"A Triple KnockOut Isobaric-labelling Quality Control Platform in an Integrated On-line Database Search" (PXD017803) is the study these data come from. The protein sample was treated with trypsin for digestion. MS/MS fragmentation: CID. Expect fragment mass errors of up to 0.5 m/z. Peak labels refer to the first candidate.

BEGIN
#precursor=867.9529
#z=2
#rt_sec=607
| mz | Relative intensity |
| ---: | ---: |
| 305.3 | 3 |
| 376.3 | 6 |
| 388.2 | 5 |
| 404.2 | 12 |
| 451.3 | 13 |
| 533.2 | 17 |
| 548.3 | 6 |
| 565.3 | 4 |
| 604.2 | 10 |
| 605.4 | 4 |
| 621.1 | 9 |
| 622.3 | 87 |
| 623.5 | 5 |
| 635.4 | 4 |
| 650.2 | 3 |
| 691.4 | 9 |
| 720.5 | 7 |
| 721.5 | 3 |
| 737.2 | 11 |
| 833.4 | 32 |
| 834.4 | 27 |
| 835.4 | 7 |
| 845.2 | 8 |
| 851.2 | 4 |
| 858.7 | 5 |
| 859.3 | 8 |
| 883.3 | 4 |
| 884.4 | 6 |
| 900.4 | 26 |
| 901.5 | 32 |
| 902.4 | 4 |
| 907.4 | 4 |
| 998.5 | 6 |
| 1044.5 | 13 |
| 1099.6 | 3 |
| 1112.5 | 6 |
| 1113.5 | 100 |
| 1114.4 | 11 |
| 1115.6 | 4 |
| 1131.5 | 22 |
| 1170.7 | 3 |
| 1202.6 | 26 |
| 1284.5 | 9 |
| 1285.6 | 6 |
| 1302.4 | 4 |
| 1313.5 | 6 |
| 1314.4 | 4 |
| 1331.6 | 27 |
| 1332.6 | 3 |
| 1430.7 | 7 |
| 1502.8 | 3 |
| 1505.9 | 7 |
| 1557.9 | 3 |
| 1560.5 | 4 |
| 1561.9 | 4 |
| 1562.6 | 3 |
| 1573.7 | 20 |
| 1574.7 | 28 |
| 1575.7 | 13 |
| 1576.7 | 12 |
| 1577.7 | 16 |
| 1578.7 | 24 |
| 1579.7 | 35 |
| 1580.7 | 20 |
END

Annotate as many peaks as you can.
451.3 -> y1 | 565.3 -> y2 | 622.3 -> y3 | 737.2 -> y4 | 884.4 -> y5 | 1044.5 -> y6 | 1131.5 -> y7 | 1202.6 -> y8 | 1331.6 -> y9 | 404.2 -> b1 | 533.2 -> b2 | 604.2 -> b3 | 691.4 -> b4 | 851.2 -> b5 | 998.5 -> b6 | 1113.5 -> b7 | 1284.5 -> b9 | 548.3 -> y2-NH3 | 720.5 -> y4-NH3 | 1313.5 -> y9-H2O | 833.4 -> b5-H2O | 376.3 -> a1 | 605.4 -> b3 13C | 623.5 -> y3 13C | 721.5 -> y4-NH3 13C | 1114.4 -> b7 13C | 1285.6 -> b9 13C | 1314.4 -> y9-H2O 13C | 1332.6 -> y9 13C

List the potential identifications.
  [iTRAQ8plex]-VEASC[Carbamidomethyl]FDGNK[iTRAQ8plex]	0.99